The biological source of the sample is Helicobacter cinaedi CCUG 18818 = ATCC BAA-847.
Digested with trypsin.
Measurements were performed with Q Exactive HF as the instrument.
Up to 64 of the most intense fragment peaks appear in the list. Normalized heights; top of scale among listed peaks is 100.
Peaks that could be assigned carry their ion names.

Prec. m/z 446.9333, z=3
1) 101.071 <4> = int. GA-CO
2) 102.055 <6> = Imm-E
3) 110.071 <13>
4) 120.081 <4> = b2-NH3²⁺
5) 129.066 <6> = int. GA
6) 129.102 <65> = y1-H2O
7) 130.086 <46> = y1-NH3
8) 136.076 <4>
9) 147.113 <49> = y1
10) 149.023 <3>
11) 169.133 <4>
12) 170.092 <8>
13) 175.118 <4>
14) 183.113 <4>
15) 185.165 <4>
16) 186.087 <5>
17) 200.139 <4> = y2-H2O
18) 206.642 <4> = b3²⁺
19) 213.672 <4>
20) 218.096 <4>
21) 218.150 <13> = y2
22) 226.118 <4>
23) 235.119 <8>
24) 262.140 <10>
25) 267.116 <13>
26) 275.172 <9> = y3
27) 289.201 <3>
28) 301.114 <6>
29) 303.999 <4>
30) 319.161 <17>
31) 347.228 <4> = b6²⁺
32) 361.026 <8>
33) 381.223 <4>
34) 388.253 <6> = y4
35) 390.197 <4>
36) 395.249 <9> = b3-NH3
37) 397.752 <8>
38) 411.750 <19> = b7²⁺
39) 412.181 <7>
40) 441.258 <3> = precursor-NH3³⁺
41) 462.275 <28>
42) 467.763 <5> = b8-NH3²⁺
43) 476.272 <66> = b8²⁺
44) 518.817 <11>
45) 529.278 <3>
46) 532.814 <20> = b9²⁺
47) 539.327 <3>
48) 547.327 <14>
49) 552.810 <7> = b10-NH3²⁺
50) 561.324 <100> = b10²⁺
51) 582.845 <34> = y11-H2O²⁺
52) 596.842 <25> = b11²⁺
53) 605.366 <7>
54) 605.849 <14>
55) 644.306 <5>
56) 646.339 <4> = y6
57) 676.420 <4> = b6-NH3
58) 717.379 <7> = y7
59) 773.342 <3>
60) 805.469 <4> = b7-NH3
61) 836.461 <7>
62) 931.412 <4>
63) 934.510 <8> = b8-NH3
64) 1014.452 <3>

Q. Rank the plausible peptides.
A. RVRPIAEELGAK - 0.99

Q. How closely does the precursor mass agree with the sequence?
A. Calc. m/z 446.9333, error +0.1 ppm.

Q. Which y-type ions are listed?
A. y1, y2, y3, y4, y6 and y7.

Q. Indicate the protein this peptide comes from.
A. Enoyl-[acyl-carrier-protein] reductase [NADH] (HCBAA847_2187, A0AAI8QHU7), residues 46 to 57.